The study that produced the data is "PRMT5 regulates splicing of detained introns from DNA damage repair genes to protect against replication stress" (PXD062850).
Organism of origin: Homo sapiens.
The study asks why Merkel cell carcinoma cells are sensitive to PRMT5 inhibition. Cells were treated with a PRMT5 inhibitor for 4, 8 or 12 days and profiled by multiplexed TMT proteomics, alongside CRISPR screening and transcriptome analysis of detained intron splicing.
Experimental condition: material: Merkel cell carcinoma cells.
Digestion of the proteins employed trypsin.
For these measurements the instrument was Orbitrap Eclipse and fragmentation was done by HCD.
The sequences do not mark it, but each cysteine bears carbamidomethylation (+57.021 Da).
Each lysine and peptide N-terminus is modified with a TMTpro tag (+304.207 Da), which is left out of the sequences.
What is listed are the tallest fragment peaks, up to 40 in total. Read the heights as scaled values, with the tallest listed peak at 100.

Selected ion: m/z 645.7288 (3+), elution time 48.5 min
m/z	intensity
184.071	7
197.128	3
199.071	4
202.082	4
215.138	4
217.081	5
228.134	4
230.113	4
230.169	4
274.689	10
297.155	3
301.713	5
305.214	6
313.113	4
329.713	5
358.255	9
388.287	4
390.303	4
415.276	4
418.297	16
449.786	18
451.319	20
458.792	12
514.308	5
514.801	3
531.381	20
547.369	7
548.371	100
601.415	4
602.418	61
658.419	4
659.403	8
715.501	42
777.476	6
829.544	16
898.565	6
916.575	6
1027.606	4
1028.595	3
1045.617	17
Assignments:
184.071  int. NS-H2O
197.128  int. LT-H2O
199.071  int. SE-H2O
202.082  int. NS
215.138  int. LT
217.081  int. SE
228.134  int. IN
230.113  int. TQ
274.689  y2++
305.214  cleaved tag
390.303  a1
418.297  b1
451.319  y1
531.381  b2
548.371  y2
602.418  b3
658.419  y3-H2O
659.403  y3-NH3
715.501  b4
777.476  y4
829.544  b5
898.565  b6-H2O
916.575  b6
1027.606  b7-H2O
1028.595  b7-NH3
1045.617  b7
Suggested sequence: IIAINSELTQPK (99%)
PTMs: only the fixed ones
Molecular formula: C75[13C]14H153N17[15N]4O25
Mass error: -2.7 ppm
Matched intensity: 82%
Cleavages seen: 10 of 11
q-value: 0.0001